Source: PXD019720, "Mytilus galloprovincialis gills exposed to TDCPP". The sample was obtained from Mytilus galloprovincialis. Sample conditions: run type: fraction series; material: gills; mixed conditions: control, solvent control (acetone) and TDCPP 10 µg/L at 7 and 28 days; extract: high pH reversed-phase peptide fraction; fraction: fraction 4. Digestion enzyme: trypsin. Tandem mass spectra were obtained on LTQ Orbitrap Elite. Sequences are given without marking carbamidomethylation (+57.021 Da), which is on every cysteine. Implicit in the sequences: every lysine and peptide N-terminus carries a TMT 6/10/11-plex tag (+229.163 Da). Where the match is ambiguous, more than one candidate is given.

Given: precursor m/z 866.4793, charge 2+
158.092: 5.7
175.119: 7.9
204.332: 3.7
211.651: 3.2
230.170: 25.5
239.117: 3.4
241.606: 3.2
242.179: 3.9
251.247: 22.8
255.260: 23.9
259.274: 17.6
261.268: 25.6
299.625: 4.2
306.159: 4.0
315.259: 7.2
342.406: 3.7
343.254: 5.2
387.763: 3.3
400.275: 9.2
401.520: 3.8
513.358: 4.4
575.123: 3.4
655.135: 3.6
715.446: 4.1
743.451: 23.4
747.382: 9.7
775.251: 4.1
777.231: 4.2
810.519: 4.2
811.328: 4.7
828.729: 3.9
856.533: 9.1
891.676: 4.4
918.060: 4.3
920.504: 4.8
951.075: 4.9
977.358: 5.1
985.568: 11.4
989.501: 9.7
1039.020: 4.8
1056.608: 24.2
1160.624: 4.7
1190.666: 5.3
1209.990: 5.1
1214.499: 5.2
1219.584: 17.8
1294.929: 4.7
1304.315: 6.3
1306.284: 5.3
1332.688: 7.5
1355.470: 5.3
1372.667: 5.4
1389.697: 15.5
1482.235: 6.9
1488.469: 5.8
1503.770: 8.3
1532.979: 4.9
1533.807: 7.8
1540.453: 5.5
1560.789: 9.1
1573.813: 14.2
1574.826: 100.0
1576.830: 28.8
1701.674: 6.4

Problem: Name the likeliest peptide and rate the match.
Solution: LGLTEIEAIQEMR [firm, 99%]

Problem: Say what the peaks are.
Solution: y1-17 (158.092); y1 (175.119); tag ion (230.170); y2 (306.159); a1 (315.259); b1 (343.254); b2 (400.275); b3 (513.358); b5 (743.451); y6 (747.382); b6 (856.533); b7 (985.568); y8 (989.501); b8 (1056.608); y10 (1219.584); y11 (1332.688); y12-17 (1372.667); y12 (1389.697)